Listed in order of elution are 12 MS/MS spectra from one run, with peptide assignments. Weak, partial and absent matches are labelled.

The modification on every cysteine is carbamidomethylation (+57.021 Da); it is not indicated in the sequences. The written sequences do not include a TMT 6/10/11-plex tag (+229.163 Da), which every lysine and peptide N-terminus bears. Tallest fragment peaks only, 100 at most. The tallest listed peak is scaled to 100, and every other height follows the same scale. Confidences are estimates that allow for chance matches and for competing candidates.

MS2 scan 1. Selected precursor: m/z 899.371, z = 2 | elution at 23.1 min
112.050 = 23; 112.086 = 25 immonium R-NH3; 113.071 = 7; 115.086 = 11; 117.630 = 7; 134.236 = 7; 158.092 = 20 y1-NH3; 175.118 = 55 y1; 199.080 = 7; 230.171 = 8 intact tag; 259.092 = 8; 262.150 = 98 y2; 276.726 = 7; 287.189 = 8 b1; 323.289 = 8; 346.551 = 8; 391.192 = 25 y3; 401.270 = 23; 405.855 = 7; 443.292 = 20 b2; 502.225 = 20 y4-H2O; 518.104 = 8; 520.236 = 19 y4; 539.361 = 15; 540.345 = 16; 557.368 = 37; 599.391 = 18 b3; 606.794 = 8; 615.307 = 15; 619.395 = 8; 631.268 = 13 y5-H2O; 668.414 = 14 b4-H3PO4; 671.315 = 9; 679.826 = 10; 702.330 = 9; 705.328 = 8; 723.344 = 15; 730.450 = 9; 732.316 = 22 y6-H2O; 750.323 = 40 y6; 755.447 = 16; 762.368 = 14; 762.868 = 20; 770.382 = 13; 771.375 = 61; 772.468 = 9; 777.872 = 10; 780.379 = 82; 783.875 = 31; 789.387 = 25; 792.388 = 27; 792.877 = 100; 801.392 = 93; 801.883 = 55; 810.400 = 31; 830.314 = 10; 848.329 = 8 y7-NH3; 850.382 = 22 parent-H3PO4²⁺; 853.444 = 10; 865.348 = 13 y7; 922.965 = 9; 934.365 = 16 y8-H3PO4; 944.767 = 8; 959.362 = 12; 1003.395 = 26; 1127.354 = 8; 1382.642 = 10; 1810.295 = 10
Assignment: GRRS[Phospho]S[Phospho]DTEEESR
Confidence: 98%
Runners-up: none

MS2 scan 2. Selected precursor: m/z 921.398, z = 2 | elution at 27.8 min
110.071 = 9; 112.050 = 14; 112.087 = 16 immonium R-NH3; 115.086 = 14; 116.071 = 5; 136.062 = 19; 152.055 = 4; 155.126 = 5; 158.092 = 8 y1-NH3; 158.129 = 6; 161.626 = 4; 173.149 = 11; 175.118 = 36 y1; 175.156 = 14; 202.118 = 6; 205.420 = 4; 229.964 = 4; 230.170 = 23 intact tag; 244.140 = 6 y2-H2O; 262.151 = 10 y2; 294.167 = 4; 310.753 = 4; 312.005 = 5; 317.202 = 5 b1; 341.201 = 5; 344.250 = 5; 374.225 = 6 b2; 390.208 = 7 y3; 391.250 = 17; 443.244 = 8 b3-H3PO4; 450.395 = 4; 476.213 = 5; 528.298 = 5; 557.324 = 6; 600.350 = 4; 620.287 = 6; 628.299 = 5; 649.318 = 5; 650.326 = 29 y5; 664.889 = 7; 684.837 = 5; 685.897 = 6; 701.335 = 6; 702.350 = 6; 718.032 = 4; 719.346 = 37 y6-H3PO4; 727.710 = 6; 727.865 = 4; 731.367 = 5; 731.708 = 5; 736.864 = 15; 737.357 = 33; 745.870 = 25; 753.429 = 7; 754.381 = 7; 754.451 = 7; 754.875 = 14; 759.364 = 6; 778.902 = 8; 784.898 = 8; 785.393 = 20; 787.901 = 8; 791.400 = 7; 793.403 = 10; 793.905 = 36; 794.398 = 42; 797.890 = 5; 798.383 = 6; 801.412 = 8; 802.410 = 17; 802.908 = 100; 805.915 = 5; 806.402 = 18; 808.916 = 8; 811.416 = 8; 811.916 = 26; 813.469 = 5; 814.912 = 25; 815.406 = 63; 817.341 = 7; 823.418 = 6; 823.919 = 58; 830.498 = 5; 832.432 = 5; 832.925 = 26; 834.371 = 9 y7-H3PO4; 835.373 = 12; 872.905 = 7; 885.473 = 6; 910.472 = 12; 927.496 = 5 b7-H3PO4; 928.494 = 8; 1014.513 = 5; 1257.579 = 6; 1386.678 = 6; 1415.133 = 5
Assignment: SGS[Phospho]RGRDS[Phospho]PYQSR
Confidence: 90%
Runners-up: none

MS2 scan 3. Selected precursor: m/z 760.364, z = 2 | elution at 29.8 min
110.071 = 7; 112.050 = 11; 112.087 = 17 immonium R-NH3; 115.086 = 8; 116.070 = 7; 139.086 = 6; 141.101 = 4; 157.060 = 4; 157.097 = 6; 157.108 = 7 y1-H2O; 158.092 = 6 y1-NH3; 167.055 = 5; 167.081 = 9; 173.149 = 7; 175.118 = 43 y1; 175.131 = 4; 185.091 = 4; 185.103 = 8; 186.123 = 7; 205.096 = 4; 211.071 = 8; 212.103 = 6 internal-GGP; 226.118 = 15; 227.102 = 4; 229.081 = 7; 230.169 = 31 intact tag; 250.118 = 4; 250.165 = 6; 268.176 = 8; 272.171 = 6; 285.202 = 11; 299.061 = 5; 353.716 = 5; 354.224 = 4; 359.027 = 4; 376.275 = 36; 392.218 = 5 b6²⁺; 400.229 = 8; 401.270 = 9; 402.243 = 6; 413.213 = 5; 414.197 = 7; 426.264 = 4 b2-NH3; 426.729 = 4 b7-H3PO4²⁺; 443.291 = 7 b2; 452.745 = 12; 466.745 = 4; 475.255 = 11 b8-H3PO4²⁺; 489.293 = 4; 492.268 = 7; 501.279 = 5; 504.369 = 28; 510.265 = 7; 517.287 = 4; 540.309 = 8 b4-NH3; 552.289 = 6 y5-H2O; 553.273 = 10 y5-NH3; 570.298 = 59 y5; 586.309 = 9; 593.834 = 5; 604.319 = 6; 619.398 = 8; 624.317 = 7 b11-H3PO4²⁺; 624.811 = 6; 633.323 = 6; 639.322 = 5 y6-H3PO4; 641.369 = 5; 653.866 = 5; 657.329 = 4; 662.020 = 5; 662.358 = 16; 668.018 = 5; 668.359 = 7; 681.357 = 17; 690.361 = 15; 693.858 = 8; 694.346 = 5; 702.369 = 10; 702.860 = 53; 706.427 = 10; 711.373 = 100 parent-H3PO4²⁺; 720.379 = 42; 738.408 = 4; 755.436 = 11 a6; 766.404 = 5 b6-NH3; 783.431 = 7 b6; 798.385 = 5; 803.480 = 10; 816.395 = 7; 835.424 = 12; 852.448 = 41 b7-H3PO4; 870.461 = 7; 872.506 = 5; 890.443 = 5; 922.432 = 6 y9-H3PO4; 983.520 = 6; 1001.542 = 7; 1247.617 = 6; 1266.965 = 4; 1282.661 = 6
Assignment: GRGGPES[Phospho]PPSNR
Confidence: 99%
Runners-up: none

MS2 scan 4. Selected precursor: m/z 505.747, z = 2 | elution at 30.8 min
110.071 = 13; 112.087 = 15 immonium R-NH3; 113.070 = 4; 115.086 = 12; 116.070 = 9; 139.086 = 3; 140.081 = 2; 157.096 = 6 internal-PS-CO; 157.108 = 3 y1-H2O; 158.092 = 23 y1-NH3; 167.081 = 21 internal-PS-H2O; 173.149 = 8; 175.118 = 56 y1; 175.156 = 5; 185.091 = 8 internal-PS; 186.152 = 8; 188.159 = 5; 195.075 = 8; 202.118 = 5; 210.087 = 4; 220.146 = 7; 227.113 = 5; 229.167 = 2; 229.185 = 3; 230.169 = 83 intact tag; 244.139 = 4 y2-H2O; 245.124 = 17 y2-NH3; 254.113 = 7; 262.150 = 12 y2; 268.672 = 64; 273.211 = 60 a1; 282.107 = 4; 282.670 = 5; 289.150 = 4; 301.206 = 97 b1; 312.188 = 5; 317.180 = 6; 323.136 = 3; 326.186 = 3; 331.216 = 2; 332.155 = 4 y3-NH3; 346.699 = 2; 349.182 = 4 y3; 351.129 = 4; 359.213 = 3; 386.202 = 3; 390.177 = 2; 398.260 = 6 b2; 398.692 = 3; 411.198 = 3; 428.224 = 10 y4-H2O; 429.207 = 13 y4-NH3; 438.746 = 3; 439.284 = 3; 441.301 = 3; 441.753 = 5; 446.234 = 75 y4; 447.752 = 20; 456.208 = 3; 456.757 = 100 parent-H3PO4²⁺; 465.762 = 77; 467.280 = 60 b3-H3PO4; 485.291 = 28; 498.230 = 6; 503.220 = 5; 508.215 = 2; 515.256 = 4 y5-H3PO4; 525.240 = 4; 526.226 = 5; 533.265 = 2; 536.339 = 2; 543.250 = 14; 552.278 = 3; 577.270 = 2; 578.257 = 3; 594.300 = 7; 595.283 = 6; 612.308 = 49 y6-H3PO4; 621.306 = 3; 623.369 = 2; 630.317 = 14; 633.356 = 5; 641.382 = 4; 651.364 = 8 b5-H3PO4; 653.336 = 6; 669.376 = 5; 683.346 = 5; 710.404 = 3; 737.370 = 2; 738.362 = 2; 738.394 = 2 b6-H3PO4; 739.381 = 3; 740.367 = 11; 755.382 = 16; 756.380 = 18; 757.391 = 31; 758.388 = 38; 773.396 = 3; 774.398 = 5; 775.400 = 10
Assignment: APS[Phospho]PSSR
Confidence: 99%
Runners-up: none

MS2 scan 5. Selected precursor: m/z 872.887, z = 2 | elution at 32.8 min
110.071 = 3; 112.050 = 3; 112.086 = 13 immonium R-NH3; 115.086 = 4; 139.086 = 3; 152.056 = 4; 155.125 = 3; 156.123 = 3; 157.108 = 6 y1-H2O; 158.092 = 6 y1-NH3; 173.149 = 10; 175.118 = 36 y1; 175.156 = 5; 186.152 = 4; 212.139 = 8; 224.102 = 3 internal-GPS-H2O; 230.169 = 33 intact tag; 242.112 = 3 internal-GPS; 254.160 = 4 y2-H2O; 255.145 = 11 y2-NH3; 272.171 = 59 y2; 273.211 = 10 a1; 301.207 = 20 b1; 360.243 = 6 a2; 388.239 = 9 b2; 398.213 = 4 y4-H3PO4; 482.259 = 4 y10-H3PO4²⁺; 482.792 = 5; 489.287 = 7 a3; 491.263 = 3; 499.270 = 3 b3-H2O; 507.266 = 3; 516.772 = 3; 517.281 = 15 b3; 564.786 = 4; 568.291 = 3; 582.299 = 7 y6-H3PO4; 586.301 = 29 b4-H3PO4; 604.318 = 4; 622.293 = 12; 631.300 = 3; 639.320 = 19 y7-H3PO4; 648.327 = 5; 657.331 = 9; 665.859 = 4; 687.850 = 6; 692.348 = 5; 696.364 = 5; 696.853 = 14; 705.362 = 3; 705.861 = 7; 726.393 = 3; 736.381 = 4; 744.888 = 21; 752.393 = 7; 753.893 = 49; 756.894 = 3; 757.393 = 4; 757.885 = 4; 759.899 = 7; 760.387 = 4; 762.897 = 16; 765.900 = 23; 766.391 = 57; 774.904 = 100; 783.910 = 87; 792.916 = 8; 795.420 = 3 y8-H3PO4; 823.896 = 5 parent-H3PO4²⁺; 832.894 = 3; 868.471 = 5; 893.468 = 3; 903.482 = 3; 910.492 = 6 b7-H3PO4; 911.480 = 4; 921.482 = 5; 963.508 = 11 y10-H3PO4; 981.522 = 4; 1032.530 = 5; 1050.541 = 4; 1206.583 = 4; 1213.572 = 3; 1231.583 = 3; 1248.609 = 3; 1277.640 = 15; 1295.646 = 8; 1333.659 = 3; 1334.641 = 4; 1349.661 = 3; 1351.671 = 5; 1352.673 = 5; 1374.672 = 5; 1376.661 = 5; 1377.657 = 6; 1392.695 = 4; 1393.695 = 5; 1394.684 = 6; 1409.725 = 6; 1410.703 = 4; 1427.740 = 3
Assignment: ASES[Phospho]PARGPSGS[Phospho]PR
Confidence: 95%
Runners-up: none

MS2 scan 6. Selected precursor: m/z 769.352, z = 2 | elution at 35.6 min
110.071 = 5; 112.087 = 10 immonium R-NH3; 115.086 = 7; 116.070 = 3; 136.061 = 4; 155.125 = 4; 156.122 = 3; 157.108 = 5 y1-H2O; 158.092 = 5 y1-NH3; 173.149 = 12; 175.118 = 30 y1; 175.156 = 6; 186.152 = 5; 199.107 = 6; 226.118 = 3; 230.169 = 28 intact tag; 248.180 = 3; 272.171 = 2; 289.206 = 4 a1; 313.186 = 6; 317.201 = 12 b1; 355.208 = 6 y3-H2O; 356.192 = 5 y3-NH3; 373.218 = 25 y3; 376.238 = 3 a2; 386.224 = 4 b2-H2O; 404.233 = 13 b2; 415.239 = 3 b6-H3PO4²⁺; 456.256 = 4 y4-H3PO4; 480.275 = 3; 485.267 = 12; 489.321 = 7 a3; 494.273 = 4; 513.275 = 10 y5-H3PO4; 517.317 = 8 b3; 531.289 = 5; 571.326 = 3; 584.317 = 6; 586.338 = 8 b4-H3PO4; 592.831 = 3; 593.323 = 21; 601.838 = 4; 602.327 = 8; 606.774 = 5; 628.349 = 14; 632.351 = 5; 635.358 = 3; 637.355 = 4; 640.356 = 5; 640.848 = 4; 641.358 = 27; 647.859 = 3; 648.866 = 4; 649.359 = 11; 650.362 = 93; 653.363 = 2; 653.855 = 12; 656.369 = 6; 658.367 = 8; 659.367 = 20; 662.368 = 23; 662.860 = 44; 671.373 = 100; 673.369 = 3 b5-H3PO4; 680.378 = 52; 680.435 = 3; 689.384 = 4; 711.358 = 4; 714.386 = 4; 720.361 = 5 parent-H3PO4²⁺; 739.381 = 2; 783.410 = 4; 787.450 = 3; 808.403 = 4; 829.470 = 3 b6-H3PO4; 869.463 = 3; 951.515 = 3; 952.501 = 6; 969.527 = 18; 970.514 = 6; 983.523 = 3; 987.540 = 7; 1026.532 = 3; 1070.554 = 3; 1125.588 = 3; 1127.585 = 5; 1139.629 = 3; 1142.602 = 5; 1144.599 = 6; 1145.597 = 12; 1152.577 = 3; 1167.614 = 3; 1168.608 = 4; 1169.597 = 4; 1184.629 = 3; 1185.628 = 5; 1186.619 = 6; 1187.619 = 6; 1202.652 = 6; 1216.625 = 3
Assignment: SSLS[Phospho]SRGT[Phospho]PTR
Confidence: 45%
Runners-up: SSLSS[Phospho]RGT[Phospho]PTR, probability 20%; SSLS[Phospho]SRGTPT[Phospho]R, probability 20%; SSLSS[Phospho]RGTPT[Phospho]R, probability 10%
The doubt is over which residue is modified.

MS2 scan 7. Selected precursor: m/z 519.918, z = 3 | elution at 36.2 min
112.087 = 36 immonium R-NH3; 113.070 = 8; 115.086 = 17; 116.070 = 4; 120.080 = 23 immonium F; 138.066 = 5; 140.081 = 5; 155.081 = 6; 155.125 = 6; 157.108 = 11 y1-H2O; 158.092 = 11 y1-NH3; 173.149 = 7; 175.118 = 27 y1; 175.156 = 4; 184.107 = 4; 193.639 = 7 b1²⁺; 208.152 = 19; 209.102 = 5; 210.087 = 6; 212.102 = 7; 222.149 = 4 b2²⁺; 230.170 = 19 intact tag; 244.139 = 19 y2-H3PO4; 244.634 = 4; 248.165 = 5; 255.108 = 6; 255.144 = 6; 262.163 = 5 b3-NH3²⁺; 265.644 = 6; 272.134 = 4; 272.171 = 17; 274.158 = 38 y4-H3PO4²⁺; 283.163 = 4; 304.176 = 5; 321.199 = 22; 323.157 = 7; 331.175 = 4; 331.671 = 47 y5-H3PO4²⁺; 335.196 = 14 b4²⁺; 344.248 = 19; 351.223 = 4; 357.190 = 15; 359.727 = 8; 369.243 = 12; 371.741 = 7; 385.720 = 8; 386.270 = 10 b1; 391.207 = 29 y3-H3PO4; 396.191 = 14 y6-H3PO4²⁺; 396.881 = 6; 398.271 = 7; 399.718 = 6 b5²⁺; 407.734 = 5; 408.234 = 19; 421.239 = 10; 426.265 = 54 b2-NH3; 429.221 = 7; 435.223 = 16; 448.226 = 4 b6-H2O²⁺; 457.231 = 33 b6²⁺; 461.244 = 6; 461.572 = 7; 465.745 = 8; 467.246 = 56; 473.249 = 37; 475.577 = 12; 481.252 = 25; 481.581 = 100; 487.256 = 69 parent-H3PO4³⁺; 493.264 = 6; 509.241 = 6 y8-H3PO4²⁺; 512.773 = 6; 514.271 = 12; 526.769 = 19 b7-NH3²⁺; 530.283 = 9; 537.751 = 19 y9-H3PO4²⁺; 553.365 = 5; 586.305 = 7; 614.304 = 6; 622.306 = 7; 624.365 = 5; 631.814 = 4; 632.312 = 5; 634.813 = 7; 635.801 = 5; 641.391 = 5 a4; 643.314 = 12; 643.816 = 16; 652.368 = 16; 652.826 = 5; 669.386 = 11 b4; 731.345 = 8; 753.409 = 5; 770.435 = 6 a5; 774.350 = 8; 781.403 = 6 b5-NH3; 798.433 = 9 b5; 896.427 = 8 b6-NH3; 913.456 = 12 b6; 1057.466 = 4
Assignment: RGPEEDRFS[Phospho]R
Confidence: 99%
Runners-up: none

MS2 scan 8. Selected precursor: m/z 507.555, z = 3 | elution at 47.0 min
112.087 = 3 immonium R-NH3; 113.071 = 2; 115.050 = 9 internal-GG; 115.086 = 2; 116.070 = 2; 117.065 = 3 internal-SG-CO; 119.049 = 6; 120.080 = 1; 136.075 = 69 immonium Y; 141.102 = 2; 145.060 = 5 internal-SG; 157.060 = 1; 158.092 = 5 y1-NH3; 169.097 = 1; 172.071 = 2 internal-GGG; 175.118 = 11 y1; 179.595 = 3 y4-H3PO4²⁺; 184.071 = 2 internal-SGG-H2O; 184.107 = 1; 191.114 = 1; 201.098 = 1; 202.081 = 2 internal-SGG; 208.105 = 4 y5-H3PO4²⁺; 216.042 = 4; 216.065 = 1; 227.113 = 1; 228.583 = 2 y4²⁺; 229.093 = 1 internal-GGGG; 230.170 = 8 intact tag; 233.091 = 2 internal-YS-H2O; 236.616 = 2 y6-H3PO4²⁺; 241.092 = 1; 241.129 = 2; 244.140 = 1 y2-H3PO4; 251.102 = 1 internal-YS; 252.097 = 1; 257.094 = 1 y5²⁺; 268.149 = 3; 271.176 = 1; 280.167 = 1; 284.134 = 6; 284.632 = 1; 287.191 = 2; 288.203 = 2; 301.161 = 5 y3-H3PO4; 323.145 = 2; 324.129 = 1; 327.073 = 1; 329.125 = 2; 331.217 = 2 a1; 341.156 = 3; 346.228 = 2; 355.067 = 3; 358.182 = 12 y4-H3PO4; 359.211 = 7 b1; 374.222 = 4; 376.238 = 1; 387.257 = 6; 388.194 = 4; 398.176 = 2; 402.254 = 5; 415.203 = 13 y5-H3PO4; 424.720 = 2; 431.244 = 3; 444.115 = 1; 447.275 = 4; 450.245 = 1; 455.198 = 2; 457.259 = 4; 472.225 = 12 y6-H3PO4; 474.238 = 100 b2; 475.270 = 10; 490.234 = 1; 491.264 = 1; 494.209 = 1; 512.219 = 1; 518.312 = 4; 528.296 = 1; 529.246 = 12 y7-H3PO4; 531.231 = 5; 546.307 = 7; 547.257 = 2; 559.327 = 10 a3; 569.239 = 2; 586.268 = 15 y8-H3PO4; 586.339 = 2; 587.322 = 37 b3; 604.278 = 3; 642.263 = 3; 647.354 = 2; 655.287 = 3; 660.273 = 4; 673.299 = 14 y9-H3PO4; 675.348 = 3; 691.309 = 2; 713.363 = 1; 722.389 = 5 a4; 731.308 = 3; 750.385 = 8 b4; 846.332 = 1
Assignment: EDIYSGGGGGGS[Phospho]R
Confidence: 90%
Runners-up: none

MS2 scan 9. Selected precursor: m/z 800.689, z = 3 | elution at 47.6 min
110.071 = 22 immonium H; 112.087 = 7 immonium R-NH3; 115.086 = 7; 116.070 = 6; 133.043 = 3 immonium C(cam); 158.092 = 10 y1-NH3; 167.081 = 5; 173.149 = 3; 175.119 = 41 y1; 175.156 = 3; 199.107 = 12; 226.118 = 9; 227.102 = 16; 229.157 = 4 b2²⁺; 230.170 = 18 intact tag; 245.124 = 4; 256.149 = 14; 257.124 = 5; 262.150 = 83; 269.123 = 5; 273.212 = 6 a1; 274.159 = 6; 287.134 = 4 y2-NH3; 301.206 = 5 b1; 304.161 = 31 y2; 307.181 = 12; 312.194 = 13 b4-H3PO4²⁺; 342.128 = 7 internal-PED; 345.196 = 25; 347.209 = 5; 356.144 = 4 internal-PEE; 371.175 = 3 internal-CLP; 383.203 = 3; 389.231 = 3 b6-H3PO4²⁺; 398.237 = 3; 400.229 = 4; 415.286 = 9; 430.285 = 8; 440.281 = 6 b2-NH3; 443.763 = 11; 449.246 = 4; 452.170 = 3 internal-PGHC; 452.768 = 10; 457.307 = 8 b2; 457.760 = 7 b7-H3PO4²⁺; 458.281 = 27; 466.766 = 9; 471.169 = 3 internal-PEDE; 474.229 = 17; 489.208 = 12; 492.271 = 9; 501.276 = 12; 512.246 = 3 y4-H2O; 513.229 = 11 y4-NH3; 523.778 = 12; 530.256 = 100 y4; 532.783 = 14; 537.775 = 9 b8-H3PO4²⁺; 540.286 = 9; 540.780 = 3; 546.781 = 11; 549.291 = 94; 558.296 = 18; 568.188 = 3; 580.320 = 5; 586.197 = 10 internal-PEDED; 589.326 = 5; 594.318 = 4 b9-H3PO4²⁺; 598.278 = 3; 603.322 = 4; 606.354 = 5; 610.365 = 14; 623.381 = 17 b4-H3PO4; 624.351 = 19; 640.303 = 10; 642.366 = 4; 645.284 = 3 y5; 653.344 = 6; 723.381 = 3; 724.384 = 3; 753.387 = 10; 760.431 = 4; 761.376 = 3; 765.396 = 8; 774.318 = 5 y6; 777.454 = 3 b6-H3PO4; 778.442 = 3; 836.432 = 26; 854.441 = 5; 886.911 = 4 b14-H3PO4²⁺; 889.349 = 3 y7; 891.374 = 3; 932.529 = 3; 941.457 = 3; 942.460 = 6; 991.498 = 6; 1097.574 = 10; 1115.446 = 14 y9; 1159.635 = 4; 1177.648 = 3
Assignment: ARPS[Phospho]PGHCLPEDEDPEER
Confidence: 99%
Runners-up: none

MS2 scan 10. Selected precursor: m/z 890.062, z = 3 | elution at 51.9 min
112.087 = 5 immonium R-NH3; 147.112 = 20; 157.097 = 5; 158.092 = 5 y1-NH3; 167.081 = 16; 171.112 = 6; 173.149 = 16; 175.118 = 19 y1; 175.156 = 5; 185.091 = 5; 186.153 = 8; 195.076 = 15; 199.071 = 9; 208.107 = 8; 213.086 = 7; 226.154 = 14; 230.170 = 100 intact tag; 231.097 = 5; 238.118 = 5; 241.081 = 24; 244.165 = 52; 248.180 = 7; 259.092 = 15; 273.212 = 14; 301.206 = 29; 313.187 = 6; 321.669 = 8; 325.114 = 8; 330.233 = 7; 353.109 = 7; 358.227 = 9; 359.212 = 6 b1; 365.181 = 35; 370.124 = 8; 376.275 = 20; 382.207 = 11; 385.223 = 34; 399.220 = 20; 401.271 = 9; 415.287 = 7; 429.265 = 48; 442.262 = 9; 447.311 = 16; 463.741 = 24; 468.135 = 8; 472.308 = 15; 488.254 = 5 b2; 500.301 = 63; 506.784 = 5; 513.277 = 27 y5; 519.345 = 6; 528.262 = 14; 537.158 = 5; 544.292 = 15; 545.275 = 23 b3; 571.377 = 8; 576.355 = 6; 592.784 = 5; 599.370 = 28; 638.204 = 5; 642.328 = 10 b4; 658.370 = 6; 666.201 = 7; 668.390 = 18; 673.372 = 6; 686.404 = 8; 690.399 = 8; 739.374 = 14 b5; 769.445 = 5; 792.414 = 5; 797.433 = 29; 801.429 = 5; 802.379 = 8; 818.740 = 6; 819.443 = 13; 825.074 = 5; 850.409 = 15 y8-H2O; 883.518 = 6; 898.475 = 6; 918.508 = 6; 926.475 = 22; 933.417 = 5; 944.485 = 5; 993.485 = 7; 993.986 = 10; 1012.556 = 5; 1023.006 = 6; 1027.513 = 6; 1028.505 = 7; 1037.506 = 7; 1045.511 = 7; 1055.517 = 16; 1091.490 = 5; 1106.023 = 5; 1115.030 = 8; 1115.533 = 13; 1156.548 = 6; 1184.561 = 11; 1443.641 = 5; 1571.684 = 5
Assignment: EEGPPPPS[Phospho]PDGASSDAEPEPPSGR
Confidence: 60%
Runners-up: EEGPPPPSPDGASS[Phospho]DAEPEPPSGR, probability 15%; EEGPPPPSPDGAS[Phospho]SDAEPEPPSGR, probability 10%
The doubt is over which residue is modified.

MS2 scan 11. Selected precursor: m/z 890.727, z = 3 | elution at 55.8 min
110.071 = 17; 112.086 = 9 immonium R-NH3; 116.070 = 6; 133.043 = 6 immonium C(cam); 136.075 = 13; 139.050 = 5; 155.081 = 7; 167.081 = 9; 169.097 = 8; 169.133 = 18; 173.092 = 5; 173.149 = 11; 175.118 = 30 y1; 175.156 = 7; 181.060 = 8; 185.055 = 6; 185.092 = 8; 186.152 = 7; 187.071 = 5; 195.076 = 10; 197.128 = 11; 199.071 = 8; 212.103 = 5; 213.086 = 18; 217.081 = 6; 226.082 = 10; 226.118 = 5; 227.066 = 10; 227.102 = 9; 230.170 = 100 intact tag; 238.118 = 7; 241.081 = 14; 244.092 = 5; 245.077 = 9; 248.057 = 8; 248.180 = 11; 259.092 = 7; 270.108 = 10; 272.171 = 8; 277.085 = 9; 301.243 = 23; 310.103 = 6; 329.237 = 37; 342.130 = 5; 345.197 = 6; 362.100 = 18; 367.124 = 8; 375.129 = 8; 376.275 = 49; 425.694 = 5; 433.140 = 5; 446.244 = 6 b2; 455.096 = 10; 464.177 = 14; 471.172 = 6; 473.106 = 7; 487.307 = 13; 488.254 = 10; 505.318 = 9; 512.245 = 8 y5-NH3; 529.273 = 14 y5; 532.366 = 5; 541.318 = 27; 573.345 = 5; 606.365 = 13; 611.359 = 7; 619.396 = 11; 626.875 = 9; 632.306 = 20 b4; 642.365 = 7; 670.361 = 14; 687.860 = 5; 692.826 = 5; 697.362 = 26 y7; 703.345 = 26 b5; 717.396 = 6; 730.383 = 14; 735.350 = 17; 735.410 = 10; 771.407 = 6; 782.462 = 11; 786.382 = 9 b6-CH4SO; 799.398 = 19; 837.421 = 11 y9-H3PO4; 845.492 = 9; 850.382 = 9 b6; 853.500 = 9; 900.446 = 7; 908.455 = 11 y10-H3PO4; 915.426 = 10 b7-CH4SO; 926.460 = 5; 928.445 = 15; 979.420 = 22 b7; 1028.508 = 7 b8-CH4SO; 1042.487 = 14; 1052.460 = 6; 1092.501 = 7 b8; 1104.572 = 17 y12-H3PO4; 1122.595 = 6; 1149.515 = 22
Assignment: SEGEAM[Oxidation]EICSEPVAAS[Phospho]PAPAGER
Confidence: 98%
Runners-up: none

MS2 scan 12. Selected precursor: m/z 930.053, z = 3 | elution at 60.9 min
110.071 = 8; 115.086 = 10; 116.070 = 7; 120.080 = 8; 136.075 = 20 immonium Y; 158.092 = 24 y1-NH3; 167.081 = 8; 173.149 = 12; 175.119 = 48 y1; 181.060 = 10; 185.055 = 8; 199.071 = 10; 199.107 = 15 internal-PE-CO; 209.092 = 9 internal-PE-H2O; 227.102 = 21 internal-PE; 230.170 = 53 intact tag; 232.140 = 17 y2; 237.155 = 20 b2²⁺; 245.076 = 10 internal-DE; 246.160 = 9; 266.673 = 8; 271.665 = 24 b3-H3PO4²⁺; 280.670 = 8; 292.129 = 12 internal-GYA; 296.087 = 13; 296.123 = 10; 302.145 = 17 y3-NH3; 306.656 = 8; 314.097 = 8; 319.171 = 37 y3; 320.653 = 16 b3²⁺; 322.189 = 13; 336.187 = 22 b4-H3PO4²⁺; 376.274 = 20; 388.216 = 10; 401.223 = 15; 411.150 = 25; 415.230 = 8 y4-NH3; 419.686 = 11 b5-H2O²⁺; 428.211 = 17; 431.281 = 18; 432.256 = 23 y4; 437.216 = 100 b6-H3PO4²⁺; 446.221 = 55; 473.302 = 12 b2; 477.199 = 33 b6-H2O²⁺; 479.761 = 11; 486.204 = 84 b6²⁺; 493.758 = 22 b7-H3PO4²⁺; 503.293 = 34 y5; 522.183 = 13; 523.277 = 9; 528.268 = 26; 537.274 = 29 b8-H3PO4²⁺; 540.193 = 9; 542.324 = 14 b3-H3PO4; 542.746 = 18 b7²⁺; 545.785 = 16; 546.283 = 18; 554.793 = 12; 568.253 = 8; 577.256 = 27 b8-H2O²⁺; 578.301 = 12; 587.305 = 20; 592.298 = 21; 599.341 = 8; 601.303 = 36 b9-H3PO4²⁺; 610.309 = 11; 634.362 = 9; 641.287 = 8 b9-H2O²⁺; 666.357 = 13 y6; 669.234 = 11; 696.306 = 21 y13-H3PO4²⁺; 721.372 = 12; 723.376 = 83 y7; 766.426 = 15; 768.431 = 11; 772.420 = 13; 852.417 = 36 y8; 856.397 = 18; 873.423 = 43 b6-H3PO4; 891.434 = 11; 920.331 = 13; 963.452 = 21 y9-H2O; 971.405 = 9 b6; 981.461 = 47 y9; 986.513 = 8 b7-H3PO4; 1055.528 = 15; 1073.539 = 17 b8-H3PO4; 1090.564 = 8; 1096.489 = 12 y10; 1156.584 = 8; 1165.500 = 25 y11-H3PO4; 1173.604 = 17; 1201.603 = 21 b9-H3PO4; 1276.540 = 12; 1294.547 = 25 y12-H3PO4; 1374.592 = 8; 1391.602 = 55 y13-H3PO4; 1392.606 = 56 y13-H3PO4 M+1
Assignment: SRS[Phospho]ESDLSQPES[Phospho]DEEGYALSGR
Confidence: 98%
Runners-up: none

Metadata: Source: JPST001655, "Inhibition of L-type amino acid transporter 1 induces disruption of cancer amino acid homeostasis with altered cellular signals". Species sampled: Homo sapiens. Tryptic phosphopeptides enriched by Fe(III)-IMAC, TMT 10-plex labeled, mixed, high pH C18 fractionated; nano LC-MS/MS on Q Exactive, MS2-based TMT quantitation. Recorded for this sample: material: biliary tract cancer cells; strain: KKU-100; time: 15 min; extract: Fe(III)-IMAC phosphopeptide enrichment. The proteins were cleaved with trypsin. The instrument was Q Exactive.